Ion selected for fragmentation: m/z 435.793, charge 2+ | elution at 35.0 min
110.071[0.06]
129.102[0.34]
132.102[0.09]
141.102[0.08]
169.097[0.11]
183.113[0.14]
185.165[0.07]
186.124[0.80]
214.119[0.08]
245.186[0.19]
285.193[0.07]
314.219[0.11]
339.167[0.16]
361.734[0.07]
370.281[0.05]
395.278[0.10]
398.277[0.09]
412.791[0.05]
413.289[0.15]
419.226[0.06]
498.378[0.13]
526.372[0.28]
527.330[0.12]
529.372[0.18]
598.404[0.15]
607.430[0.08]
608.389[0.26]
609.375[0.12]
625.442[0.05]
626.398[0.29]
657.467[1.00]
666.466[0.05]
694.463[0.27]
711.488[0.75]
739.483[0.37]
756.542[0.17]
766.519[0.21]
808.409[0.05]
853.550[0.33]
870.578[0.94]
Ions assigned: 657.467: y6, 870.578: prec, 186.124: a2, 711.488: a7, 739.483: b7, 626.398: b6, 608.389: b6-H2O, 245.186: y2, 529.372: y5, 756.542: y7, 413.289: internal VKGK, 598.404: a6, 609.375: b6-NH3, 527.330: b5, 314.219: a3, 132.102: y1, 398.277: internal GKVI, 214.119: b2, 285.193: internal VKG, 361.734: b7-NH3 2+
Peptide candidates: {"NVKGKVIL": 0.99}
Molecular formula: C40H75N11O10
Calculated mass: 869.5698 Da
Explained intensity: 69%
Cleavages seen: 6 of 7
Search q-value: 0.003
From protein: Inactive N-acetyllactosaminide alpha-1,3-galactosyltransferase (GGTA1, Q4G0N0)
Precursor neutral mass: 869.571 Da

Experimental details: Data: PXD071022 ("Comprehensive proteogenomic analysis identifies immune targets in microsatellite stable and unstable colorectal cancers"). Species sampled: Homo sapiens. Experimental condition: material: primary tumor tissue (colon); clinical group: colorectal signet ring cell carcinoma; extract: HLA class I peptides (W6/32 immunoprecipitation). The peptides under study were measured in the absence of a protease digestion step. Instrument | Orbitrap Ascend.